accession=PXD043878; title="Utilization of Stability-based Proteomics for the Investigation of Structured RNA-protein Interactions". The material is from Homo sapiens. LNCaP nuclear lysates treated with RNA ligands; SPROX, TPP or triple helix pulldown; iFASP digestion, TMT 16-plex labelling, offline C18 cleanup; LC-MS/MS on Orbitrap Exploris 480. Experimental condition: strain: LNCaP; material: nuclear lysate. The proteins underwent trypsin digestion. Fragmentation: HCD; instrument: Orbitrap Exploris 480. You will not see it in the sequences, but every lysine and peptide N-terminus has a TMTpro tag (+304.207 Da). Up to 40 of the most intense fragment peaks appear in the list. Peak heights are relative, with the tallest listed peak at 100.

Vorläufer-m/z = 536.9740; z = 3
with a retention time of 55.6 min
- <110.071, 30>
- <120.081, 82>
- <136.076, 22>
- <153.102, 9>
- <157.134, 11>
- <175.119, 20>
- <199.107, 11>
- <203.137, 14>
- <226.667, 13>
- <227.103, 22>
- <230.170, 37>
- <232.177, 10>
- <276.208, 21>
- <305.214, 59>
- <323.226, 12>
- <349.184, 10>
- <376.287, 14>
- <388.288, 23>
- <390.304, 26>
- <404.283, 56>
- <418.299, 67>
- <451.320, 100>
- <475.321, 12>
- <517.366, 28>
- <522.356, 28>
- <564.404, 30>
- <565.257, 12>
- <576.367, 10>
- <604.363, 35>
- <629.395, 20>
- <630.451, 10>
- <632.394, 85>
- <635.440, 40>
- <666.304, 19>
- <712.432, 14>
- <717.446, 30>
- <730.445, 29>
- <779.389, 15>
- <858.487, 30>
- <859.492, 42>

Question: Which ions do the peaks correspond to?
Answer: 175.12: y1 +R, 349.18: y3 +SS, 565.26: y5 +SE, 666.30: y6 +T, 779.39: y7 +L, 418.30: b1 +L, 475.32: b2 +G, 604.36: b3 +E, 717.45: b4 +L, 390.30: a1, 576.37: a3, 305.21: tag ion

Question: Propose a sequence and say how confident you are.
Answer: LGELILTSESSR 99%